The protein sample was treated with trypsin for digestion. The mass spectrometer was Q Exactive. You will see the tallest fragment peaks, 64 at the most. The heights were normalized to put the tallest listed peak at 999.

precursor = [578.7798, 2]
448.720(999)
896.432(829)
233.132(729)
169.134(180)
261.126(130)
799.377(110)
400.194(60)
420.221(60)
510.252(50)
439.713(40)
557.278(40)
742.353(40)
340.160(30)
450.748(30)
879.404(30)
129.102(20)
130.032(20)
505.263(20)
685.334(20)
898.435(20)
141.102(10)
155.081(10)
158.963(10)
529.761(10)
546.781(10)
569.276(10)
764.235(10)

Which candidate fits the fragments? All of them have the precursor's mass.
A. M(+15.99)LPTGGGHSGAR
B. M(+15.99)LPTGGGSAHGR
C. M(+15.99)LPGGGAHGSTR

Option C: M(+15.99)LPGGGAHGSTR.

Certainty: high
Fragment ions: {"internal-PG": 155.081, "a2": 233.132, "b2": 261.126, "internal-PGGGA": 340.160, "y9++": 400.194, "y4": 420.221, "y10-H2O++": 439.713, "y10++": 448.720, "y11++": 505.263, "precursor-CH4SO++": 546.781, "y5": 557.278, "y7": 685.334, "y8": 742.353, "y9": 799.377, "y10-NH3": 879.404, "y10": 896.432}